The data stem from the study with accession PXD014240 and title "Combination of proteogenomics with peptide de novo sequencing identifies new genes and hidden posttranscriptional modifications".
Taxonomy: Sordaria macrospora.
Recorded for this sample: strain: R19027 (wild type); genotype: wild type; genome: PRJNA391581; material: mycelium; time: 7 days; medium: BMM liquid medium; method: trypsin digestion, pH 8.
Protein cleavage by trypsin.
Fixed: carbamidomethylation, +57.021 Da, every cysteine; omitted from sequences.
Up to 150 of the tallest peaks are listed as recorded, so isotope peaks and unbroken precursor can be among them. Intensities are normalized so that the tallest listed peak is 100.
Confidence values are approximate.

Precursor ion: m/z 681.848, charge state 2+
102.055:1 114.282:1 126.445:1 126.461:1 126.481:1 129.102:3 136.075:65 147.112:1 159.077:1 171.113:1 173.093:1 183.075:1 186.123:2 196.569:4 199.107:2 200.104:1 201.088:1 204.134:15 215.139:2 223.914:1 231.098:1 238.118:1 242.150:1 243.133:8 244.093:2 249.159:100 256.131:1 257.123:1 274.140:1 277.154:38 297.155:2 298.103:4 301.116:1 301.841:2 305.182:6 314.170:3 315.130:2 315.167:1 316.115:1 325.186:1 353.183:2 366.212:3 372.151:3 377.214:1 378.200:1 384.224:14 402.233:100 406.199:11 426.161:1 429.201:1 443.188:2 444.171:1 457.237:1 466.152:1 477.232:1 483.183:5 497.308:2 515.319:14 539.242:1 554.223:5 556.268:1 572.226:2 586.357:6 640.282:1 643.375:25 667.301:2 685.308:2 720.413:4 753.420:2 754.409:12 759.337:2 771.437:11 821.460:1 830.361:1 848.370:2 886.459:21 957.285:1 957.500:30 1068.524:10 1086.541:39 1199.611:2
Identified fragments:
y1 +K	147.112
y2 +G	204.134
y3 +T	305.182
y4 +P	402.233
y5 +L	515.319
y6 +A	586.357
y7 +G	643.375
y8 +Q	771.437
y9 +D	886.459
y10 +A	957.500
y11 +E	1086.541
y12 +L	1199.611
b2 +YL	277.154
b3 +E	406.199
b4 +A	477.232
b8	848.370
y1-H2O	129.102
y2-H2O	186.123
y4-H2O	384.224
y5-H2O	497.308
y8-H2O	753.420
y8-NH3	754.409
y8-H2O^2+	377.214
y11-H2O	1068.524
b7-H2O	759.337
b8-H2O	830.361
a2	249.159
a3	378.200
internal-TG	159.077
internal-PT-CO	171.113
internal-EA-CO	173.093
internal-EA-H2O	183.075
internal-PT	199.107
internal-EA	201.088
internal-LE-CO	215.139
internal-PTG-H2O	238.118
internal-GAL	242.150
internal-LE	243.133
internal-DQ	244.093
internal-PTG	256.131
internal-QGA	257.123
internal-EAD-H2O	298.103
internal-DQG	301.116
internal-LEA	314.170
internal-ADQ	315.130
internal-EAD	316.115
internal-ADQG	372.151
internal-EADQ	444.171
Imm-E	102.055
Imm-Y	136.075
First choice: YLEADQGALPTGK
Conf.: 99%
Theoretical neutral mass: 1361.6827 Da | From protein: Aldose 1-epimerase (SMACR_05694, A0A8S8ZW59) | Location: 221-233 | Protein's organism: Sordaria macrospora | Observed mass: 1361.681 Da | Order not shown by the fragments: none